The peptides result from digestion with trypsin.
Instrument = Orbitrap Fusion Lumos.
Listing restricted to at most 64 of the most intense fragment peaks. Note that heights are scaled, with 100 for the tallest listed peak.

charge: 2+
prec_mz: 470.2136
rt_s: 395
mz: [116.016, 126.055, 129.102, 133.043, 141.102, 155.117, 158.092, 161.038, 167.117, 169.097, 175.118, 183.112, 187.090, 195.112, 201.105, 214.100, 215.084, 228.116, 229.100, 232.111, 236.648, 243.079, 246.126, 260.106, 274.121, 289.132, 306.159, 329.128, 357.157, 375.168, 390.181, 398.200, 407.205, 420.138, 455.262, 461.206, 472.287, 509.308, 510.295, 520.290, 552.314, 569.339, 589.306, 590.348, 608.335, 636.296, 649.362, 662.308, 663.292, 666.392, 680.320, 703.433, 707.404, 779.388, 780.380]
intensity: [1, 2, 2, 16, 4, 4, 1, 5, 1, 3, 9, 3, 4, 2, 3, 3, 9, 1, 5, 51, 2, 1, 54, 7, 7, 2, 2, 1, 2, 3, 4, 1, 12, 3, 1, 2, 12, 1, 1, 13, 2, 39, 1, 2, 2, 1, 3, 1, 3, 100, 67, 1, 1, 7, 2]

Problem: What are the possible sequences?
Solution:
* C(+57.02)VC(+57.02)ITMR [0.99]

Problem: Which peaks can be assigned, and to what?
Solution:
680.320	y(5)
246.126	int(C(+57.02)I-CO)
232.111	a(2)
133.043	a(1)
520.290	y(4)
407.205	y(3)
175.118	y(1)
260.106	b(2)
274.121	int(C(+57.02)I)
779.388	y(6)
390.181	y(3)-NH3
420.138	b(3)
663.292	y(5)-NH3
375.168	int(C(+57.02)IT)
306.159	y(2)
357.157	int(C(+57.02)IT-H2O)
461.206	precursor-H2O++
289.132	y(2)-NH3
662.308	y(5)-H2O
158.092	y(1)-NH3